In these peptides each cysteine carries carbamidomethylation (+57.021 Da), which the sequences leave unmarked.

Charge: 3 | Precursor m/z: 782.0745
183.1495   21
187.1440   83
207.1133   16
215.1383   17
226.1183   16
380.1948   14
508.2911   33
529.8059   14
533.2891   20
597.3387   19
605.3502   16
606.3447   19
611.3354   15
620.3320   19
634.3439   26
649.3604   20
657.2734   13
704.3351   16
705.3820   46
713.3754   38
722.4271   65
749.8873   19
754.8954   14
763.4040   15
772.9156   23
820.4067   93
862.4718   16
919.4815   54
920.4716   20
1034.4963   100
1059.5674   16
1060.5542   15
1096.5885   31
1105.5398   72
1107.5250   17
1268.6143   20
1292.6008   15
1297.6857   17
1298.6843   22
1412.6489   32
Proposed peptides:
#1 TIKEHLPLGSYADVDATTDVAK: very high
Modified residues: none; Elemental formula: C103H166N26O36; Calculated monoisotopic mass: 2343.1958 Da; Error: +2.5 ppm; Intensity explained: 67%; Bonds covered: 11 of 21; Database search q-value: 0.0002; Protein's organism: Anaerostipes caccae; Neutral mass: 2343.202 Da; Stretches of unproven order: T1-I2, K3-L6, P7-L8, G9-S10, T18-K22
Annotated peaks:
m/z 187.1440: a2
m/z 215.1383: b2
m/z 380.1948: EHL internal
m/z 508.2911: IKEH internal
m/z 529.8059: b10-H2O²⁺
m/z 533.2891: y5
m/z 611.3354: b11-H2O²⁺
m/z 620.3320: b11²⁺
m/z 634.3439: y6
m/z 705.3820: y7
m/z 713.3754: b13²⁺
m/z 722.4271: b6
m/z 820.4067: y8
m/z 919.4815: y9
m/z 1034.4963: y10
m/z 1059.5674: b10-NH3
m/z 1105.5398: y11
m/z 1268.6143: y12
m/z 1412.6489: y14

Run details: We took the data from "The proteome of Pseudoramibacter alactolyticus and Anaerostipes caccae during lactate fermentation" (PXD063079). Species in the dataset: Anaerostipes caccae and Pseudoramibacter alactolyticus. Mid-exponential cell pellets lysed by bead beating in deoxycholate/B-PER, TCA precipitation, reduction/alkylation, trypsin digestion, C18 tip cleanup; label-free nanoLC-MS/MS on Q Exactive, C18, positive mode, Top10 DDA. Sample conditions: material: cells; time: mid-exponential phase. The peptides result from digestion with trypsin. Recorded with HCD fragmentation (instrument: Q Exactive).